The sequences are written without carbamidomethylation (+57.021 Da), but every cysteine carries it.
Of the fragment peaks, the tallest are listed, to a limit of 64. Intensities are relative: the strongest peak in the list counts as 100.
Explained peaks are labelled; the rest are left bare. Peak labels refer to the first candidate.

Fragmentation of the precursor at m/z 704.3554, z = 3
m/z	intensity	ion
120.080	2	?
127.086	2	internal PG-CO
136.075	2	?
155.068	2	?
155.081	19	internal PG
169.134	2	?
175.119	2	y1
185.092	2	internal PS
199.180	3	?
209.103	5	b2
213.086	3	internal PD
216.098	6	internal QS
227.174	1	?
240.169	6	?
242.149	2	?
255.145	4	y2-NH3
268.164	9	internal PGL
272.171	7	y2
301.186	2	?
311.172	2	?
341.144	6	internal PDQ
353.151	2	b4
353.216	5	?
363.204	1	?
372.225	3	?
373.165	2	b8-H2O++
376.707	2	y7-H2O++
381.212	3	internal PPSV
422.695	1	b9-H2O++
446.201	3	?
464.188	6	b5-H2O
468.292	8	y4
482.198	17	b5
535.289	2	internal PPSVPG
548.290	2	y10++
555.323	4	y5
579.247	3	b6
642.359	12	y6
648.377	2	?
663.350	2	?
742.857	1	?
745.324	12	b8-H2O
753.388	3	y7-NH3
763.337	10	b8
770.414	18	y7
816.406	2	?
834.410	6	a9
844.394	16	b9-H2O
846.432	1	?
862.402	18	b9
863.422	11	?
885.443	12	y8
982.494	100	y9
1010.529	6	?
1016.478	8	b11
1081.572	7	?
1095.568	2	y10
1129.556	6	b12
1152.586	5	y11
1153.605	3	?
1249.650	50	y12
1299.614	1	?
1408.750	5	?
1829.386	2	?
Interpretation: AHGSEPPSVPGLPDQSSPVPR 99%
Mods: none
Theoretical neutral mass: 2110.0443 Da
Mass error: +0.0 ppm
Bonds covered: 16 of 20

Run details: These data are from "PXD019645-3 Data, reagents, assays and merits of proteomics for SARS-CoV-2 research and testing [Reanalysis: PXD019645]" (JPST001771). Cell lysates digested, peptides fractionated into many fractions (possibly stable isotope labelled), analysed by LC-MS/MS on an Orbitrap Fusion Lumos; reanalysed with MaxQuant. Sample conditions: material: cells. Protease: trypsin. Analysis was carried out on Orbitrap Fusion Lumos.